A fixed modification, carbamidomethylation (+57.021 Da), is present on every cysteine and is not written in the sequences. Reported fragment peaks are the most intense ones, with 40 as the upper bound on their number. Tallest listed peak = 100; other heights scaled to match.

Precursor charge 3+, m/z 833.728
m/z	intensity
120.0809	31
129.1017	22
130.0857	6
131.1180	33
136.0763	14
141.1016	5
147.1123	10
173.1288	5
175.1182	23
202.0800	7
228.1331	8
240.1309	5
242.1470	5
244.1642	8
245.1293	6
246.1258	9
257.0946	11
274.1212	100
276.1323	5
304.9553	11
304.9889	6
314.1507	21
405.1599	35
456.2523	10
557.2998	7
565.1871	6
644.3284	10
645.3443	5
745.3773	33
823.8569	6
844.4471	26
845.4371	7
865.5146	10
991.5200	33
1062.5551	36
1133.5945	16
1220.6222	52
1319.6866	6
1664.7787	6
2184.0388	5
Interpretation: LCMLSETGSSNVSAAFVTSTHATK
Probability: 0.99
Next best: none in contention
Intensity explained: 72% | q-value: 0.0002 | Protein: Inactive serine/threonine-protein kinase TEX14 (Tex14, Q7M6U3) | Species: Mus musculus | Precursor neutral mass: 2498.162 Da | Stretches of unproven order: L1-C2, L4-N11, H21-T23
Fragment matches: 120.0809 -> Imm-F; 129.1017 -> y1-H2O; 130.0857 -> y1-NH3; 147.1123 -> y1; 202.0800 -> internal SN; 245.1293 -> internal ML; 246.1258 -> a2; 274.1212 -> b2; 314.1507 -> y6-NH3²⁺; 405.1599 -> b3; 456.2523 -> y4; 557.2998 -> y5; 644.3284 -> y6; 745.3773 -> y7; 844.4471 -> y8; 991.5200 -> y9; 1062.5551 -> y10; 1133.5945 -> y11; 1220.6222 -> y12; 1319.6866 -> y13

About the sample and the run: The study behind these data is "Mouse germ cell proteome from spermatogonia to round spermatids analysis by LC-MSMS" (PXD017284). Sample organism: Mus musculus. Recorded for this sample: material: male germ cells; fraction: fraction 4. The peptides come from proteins digested with trypsin. Fragmentation by HCD; spectra measured on Q Exactive HF.